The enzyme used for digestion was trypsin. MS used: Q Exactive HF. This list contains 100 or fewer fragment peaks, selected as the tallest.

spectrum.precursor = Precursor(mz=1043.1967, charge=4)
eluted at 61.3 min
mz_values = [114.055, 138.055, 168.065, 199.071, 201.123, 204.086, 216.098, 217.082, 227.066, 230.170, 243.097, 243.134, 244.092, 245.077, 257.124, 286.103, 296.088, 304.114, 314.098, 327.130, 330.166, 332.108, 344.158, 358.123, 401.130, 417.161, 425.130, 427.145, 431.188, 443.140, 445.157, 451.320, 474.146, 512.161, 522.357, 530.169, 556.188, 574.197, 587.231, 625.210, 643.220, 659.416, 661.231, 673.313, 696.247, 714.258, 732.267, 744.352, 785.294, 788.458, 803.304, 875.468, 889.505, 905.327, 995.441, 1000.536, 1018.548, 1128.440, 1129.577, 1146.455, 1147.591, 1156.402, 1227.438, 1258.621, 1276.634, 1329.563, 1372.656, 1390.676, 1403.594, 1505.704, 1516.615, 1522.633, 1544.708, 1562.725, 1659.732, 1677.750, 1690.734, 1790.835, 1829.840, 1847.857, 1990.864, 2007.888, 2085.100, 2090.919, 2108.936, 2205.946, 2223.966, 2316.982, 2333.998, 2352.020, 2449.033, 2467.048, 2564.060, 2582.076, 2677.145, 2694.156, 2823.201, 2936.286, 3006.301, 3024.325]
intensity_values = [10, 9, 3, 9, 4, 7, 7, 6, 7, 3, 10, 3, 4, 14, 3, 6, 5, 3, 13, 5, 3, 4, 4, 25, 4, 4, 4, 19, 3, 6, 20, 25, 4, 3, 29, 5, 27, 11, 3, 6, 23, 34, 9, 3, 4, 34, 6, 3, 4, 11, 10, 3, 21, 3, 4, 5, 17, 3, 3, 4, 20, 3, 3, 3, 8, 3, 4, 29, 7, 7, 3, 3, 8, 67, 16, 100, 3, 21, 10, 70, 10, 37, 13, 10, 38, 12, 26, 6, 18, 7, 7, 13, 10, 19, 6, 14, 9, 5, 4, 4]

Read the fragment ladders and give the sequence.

Precursor at m/z 1043.1967 and 4+, hence neutral mass 4168.758 Da.

y ladder as read from the C-terminus, with water plus a proton (19.018) as the base:
y1 451.320: +432.302 = K(+304.21)
y2 522.357: +71.037 = A
y3 659.416: +137.059 = H
y4 788.458: +129.042 = E
y5 889.505: +101.047 = T
y6 1018.548: +129.043 = E
y7 1147.591: +129.043 = E
y8 1276.634: +129.043 = E
y9 1390.676: +114.042 = N
y10 1505.704: +115.028 = D
y11 1562.725: +57.021 = G
y12 1677.750: +115.025 = D
y13 1790.835: +113.085 = L/I
y14 1847.857: +57.022 = G
y15 2007.888: +160.031 = C(+57.02)
y16 2108.936: +101.048 = T
y17 2223.966: +115.030 = D
y18 2352.020: +128.054 = Q
y19 2467.048: +115.028 = D
y20 2582.076: +115.028 = D
y(n) 3024.325: +442.249 = residues not identified by this step
The last y ion falls 1145.44 short of MH+, which corresponds to residues not identified by this step

Series: b; read from: N-terminus; start: a proton (1.007):
b1 114.055: +113.048 = A with the terminal +42.01
b2 243.097: +129.042 = E
b3 358.123: +115.026 = D
b4 445.157: +87.034 = S
b5 574.197: +129.040 = E
b6 661.231: +87.034 = S
b7 732.267: +71.036 = A
b8 803.304: +71.037 = A
b(n) 1146.455: +343.151 = residues not identified by this step

Result: (ac)-AEDSESAA[343.151][442.249]DDQDTC(cam)GLDGDNEEETEHAK(tmtpro), incomplete where a mass is shown. Mass does not tell L from I, so L stands for either.

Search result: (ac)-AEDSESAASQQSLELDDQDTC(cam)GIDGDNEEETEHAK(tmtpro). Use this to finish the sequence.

SQQ weighs 343.149, for the gap of 343.151.
SLEL weighs 442.243, for the gap of 442.249.
Its calculated mass is 4168.758 Da, and the precursor gives 4168.758.

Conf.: 99%
Fragment annotation: 114.055 = b1; 199.071 = internal-SE-H2O; 201.123 = internal-SL; 216.098 = internal-SQ; 217.082 = internal-SE; 227.066 = internal-ED-H2O; 243.097 = b2; 243.134 = internal-LE; 244.092 = internal-DQ; 245.077 = internal-ED; 257.124 = internal-QQ; 286.103 = internal-SES-H2O; 304.114 = internal-SES; 314.098 = internal-EDS-H2O; 330.166 = internal-SLE; 332.108 = internal-EDS; 344.158 = internal-SQQ; 358.123 = b3; 417.161 = a4; 427.145 = b4-H2O; 431.188 = internal-SQQS; 445.157 = b4; 451.320 = y1; 474.146 = internal-DDQD; 522.357 = y2; 556.188 = b5-H2O; 574.197 = b5; 643.220 = b6-H2O; 659.416 = y3; 661.231 = b6; 714.258 = b7-H2O; 732.267 = b7; 744.352 = y10-H2O 2+; 785.294 = b8-H2O; 788.458 = y4; 803.304 = b8; 889.505 = y5; 995.441 = y15-H2O 2+; 1000.536 = y6-H2O; 1018.548 = y6; 1128.440 = b11-H2O; 1129.577 = y7-H2O; 1146.455 = b11; 1147.591 = y7; 1258.621 = y8-H2O; 1276.634 = y8; 1372.656 = y9-H2O; 1390.676 = y9; 1403.594 = y22-H2O 2+; 1505.704 = y10; 1544.708 = y11-H2O; 1562.725 = y11; 1659.732 = y12-H2O; 1677.750 = y12; 1790.835 = y13; 1829.840 = y14-H2O; 1847.857 = y14; 1990.864 = y15-NH3; 2007.888 = y15; 2090.919 = y16-H2O; 2108.936 = y16; 2205.946 = y17-H2O; 2223.966 = y17; 2333.998 = y18-H2O; 2352.020 = y18; 2449.033 = y19-H2O; 2467.048 = y19; 2564.060 = y20-H2O; 2582.076 = y20; 2677.145 = y21-H2O; 3006.301 = y24-H2O; 3024.325 = y24